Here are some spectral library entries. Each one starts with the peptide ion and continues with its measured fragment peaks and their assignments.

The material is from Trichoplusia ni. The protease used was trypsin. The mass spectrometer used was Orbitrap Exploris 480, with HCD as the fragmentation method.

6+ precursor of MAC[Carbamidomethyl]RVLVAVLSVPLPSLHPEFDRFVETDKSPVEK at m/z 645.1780
  [120.081,5] = F immonium
  [129.102,6] = y1-H2O
  [142.122,9]
  [143.118,7] = internal VA-CO
  [147.113,7] = y1
  [152.107,5]
  [159.112,22] = internal SV-CO
  [169.133,19] = internal VP-CO
  [171.112,7] = internal VA
  [183.149,60] = internal PL-CO
  [185.092,4] = internal PS
  [185.164,7] = internal VL-CO
  [187.108,4] = internal SV
  [187.144,19]
  [197.128,13] = internal VP
  [201.123,7] = internal LS
  [211.144,22] = internal PL
  [213.159,4] = internal VL
  [215.138,14]
  [217.133,5]
  [245.128,4]
  [258.144,5] = y2-H2O
  [276.155,6] = y2
  [280.165,4] = internal LPS-H2O
  [282.181,10]
  [298.176,4] = internal LPS
  [352.190,7]
  [353.218,4]
  [366.187,6] = b6^2
  [404.195,6]
  [407.239,8]
  [415.722,8] = b7^2
  [435.232,13] = internal PSLH
  [437.243,5]
  [451.240,20] = b8^2
  [455.279,5]
  [472.276,11] = y4
  [485.913,8]
  [500.774,11] = b9^2
  [501.212,14]
  [559.307,5] = y5
  [590.049,9]
  [590.299,12]
  [591.828,5] = b11-H2O^2
  [606.306,4]
  [618.282,4] = b5
  [641.654,7] = y16^3
  [642.583,4]
  [642.835,7]
  [643.085,5]
  [679.839,4]
  [687.338,5] = y17^3
  [687.404,5] = y6
  [699.398,5]
  [706.346,6]
  [713.429,5]
  [719.359,4]
  [719.859,4]
  [728.366,60]
  [731.369,15] = b6
  [751.065,6]
  [754.046,6] = y19^3
  [770.429,6]
  [774.080,7]
  [780.393,7]
  [780.728,13]
  [783.089,4]
  [786.397,100] = y20^3
  [788.760,29]
  [802.428,5] = y7
  [807.766,5]
  [814.483,4]
  [822.443,21]
  [824.091,9] = y21^3
  [826.428,13]
  [830.437,16] = b7
  [836.394,4]
  [856.441,15] = y22^3
  [856.528,5]
  [898.407,11]
  [899.564,6]
  [901.474,41] = b8
  [905.462,4]
  [909.551,11]
  [927.561,27]
  [952.973,4] = y16-H2O^2
  [961.977,49] = y16^2
  [972.548,4] = b18^2
  [1000.542,24] = b9
  [1010.598,6]
  [1011.487,7]
  [1030.506,11] = y17^2
  [1041.517,4]
  [1110.560,4]
  [1123.683,6]
  [1170.588,4] = y20-NH3^2
  [1179.090,20] = y20^2
  [1182.646,9] = b11-H2O
  [1211.605,7]
  [1455.722,8]
Conf.: 99%

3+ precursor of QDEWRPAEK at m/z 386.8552
  [120.081,3]
  [122.314,2]
  [129.102,24] = y1-H2O
  [130.065,12]
  [130.086,16] = y1-NH3
  [130.301,2]
  [136.075,3]
  [147.113,22] = y1
  [148.076,4]
  [157.133,50]
  [159.091,9] = W immonium
  [161.904,2]
  [169.097,3]
  [178.177,2]
  [181.061,7]
  [184.750,2]
  [185.128,41]
  [185.139,2]
  [186.123,2]
  [193.097,17]
  [194.898,1]
  [199.071,4]
  [204.800,1]
  [217.082,3]
  [217.232,1]
  [222.627,2] = y4^2
  [227.066,4] = b2-NH3
  [233.164,2]
  [233.829,2]
  [240.134,7]
  [243.133,2]
  [249.161,2]
  [256.165,9]
  [258.145,20] = y2-H2O
  [259.093,4]
  [261.159,3]
  [270.125,2]
  [276.155,30] = y2
  [286.152,2]
  [287.154,3]
  [300.677,9] = y5^2
  [306.181,4]
  [314.172,5]
  [326.161,3]
  [343.188,2]
  [350.442,2]
  [358.228,14]
  [369.176,2]
  [372.178,2]
  [380.853,6] = p-H2O^3
  [385.208,6] = y6-NH3^2
  [393.716,8] = y6^2
  [396.559,2]
  [396.892,3]
  [405.198,15]
  [413.889,2]
  [419.204,3]
  [429.894,2]
  [439.218,9]
  [443.215,3]
  [444.243,7] = y4
  [449.232,4] = y7-H2O^2
  [454.244,2] = internal RPAE
  [458.239,3] = y7^2
  [466.921,3]
  [472.596,2]
  [483.725,3]
  [486.255,2]
  [497.722,2] = b8-H2O^2
  [506.730,4] = b8^2
  [514.251,4]
  [515.752,3] = y8^2
  [518.281,13]
  [524.179,2]
  [552.303,4]
  [569.231,3]
  [571.314,2]
  [589.319,75]
  [640.322,4]
  [660.357,100]
  [698.290,2] = b5-NH3
  [741.369,2]
  [751.352,2]
  [769.367,2]
  [786.431,3] = y6
  [838.387,2]
  [884.394,3]
Conf.: 99%